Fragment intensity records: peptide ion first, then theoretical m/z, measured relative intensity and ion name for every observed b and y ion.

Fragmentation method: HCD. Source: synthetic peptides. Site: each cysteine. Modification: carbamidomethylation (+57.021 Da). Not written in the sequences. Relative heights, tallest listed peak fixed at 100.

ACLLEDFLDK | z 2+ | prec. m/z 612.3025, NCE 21
{147.113, 3} (y1+); {232.075, 84} (b2+);
{262.140, 7} (y2+); {345.159, 47} (b3+);
{375.224, 3} (y3+); {458.243, 15} (b4+);
{496.769, 4} (y8++); {522.292, 5} (y4+);
{576.784, 27} (y9++); {587.286, 6} (b5+);
{637.319, 15} (y5+); {702.313, 2} (b6+);
{766.362, 47} (y6+); {849.381, 2} (b7+);
{879.446, 74} (y7+); {962.465, 4} (b8+);
{992.530, 100} (y8+); {1077.492, 2} (b9+)

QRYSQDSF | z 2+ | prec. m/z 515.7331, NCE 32
{166.086, 97} (y1+); {253.118, 48} (y2+);
{268.135, 23} (b4++); {285.167, 12} (b2+);
{448.230, 12} (b3+); {535.262, 24} (b4+);
{663.321, 26} (b5+); {778.348, 100} (b6+);
{865.380, 37} (b7+)

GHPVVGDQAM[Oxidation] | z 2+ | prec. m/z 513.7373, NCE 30
{166.053, 100} (y1+); {195.088, 36} (b2+);
{237.090, 43} (y2+); {292.140, 3} (b3+);
{331.666, 5} (b7++); {391.209, 15} (b4+);
{395.696, 5} (b8++); {431.214, 4} (b9++);
{490.277, 21} (b5+); {547.299, 5} (b6+);
{662.326, 15} (b7+); {790.384, 34} (b8+);
{832.387, 8} (y8+); {861.421, 39} (b9+)

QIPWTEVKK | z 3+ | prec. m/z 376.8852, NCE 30
{147.113, 45} (y1+); {187.642, 14} (y3++);
{242.150, 12} (b2+); {275.208, 54} (y2+);
{302.687, 9} (y5++); {374.276, 41} (y3+);
{395.727, 9} (y6++); {444.253, 89} (y7++);
{503.319, 36} (y4+); {604.366, 100} (y5+);
{790.446, 66} (y6+); {887.499, 5} (y7+)

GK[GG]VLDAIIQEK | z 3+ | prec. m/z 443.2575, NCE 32
{147.113, 10} (y1+); {259.153, 6} (y4++);
{276.155, 25} (y2+); {300.167, 21} (b2+);
{314.177, 4} (b5++); {315.695, 2} (y5++);
{399.235, 36} (b3+); {404.214, 27} (y3+);
{512.319, 7} (b4+); {517.298, 100} (y4+);
{627.346, 7} (b5+); {630.382, 21} (y5+);
{698.383, 27} (b6+); {701.419, 12} (y6+);
{811.467, 4} (b7+); {816.446, 18} (y7+);
{929.530, 2} (y8+)